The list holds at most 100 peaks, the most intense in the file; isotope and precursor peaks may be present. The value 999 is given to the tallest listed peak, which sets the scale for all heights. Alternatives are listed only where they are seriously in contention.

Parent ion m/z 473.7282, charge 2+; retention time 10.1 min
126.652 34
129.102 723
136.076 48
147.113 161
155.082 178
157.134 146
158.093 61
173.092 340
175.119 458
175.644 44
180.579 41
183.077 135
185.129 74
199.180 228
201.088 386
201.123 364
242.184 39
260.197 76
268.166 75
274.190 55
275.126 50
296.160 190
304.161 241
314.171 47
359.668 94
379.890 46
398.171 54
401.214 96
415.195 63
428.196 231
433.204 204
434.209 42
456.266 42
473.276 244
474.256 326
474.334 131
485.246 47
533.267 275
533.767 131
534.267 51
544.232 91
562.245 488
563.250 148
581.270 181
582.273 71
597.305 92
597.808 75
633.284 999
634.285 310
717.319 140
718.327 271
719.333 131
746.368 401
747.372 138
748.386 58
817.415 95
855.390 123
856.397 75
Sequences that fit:
#1 EALAEEER: 0.99
Modifications: none
Matched intensity: 49%
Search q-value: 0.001
Measured neutral mass: 945.442 Da
Stretches of unproven order: E1-A2
Ions assigned: int AL-CO at 157.134 | y1-NH3+ at 158.093 | a2+ at 173.092 | y1+ at 175.119 | b2-H2O+ at 183.077 | int AL at 185.129 | b2+ at 201.088 | b3-H2O+ at 296.160 | y2+ at 304.161 | b3+ at 314.171 | y3-H2O+ at 415.195 | y3+ at 433.204 | y3+ isotope at 434.209 | y4-H2O+ at 544.232 | y4+ at 562.245 | y4+ isotope at 563.250 | y5+ at 633.284 | y5+ isotope at 634.285 | y6+ at 746.368 | y6+ isotope at 747.372

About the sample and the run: Cleavage enzyme: trypsin. The experiment used Q Exactive HF as its mass spectrometer.